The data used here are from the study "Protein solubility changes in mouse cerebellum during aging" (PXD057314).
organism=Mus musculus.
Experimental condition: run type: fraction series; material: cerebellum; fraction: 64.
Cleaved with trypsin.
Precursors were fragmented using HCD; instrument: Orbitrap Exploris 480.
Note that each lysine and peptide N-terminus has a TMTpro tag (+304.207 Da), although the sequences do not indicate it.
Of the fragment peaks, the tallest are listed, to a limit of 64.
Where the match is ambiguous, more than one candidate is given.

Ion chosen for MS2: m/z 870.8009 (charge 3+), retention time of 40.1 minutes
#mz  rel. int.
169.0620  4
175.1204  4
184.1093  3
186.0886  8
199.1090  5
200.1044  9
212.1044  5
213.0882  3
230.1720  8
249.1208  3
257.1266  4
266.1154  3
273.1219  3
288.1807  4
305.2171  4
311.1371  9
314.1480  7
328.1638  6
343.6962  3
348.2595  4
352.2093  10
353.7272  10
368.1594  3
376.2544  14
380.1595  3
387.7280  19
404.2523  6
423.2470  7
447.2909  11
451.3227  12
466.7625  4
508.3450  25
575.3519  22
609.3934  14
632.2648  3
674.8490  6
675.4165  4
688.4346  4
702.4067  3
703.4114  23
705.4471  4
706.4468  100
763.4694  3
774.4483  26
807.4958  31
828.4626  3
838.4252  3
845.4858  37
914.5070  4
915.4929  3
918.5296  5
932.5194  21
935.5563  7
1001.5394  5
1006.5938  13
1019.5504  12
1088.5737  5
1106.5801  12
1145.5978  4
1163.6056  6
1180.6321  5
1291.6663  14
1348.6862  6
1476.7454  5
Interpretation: AAQQAASSSGQGQQAQTPTGK, very high, 99%
Modifications: only the fixed ones; Formula: C95[13C]14H182N30[15N]4O39; Monoisotopic mass: 2609.3655 Da; Share of listed intensity explained: 80%; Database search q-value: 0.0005; Protein's organism: Mus musculus; Residues whose order the peaks leave open: none
Ions assigned:
y4 706.45
b6 845.49
y5 807.50
b5 774.45
y2 508.35
b4 703.41
b3 575.35
b7 932.52
y3 609.39
b11 1291.67
b1 376.25
y7 1006.59
y1 451.32
b8 1019.55
b9 1106.58
b2 447.29
y4^2+ 353.73
internal AQ 200.10
internal GQ 186.09
y6 935.56
internal QGQ 314.15
y5^2+ 404.25
b10 1163.61
internal AQQ 328.16
b12 1348.69
y6-17 918.53
b13 1476.75
b8-18 1001.54
b9-18 1088.57
internal TP 199.11
a1 348.26
b7-18 914.51
tag ion 305.22
internal QQ 257.13
b10-18 1145.60
y4-18 688.43
a4 675.42
b7-17 915.49
b6-17 828.46
internal SGQ 273.12